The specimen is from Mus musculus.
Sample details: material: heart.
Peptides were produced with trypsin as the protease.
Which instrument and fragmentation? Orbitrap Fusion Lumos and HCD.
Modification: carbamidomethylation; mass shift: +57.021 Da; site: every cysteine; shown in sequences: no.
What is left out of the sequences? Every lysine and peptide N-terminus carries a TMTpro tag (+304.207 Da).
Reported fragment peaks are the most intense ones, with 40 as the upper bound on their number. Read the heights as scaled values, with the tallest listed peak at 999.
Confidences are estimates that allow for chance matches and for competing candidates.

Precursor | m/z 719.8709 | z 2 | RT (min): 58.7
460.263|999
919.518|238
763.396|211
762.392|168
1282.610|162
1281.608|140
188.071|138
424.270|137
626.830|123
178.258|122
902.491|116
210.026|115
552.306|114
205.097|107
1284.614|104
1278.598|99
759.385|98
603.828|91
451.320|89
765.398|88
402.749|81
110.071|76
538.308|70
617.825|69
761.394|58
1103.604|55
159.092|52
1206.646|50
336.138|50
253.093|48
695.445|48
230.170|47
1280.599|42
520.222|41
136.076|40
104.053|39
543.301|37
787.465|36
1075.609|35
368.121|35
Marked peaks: 205.097 = y1, 336.138 = y2, 520.222 = y4, 402.749 = b4^2, 919.518 = b5, 460.263 = b5^2, 1103.604 = b7, 552.306 = b7^2, 617.825 = b8^2, 787.465 = b4-17, 902.491 = b5-17, 543.301 = b7-18^2, 1075.609 = a7, 104.053 = imm. M, 159.092 = imm. W
Candidate: TRLEDPSMW, probability 95%
Modifications: only the fixed ones | Calculated mass: 1437.7247 Da | Mass error: +1.8 ppm | Protein match: Pro-neuropeptide Y (Npy, P57774) | Organism: Mus musculus | Residues the ladder does not order: T1-E4, P6-S7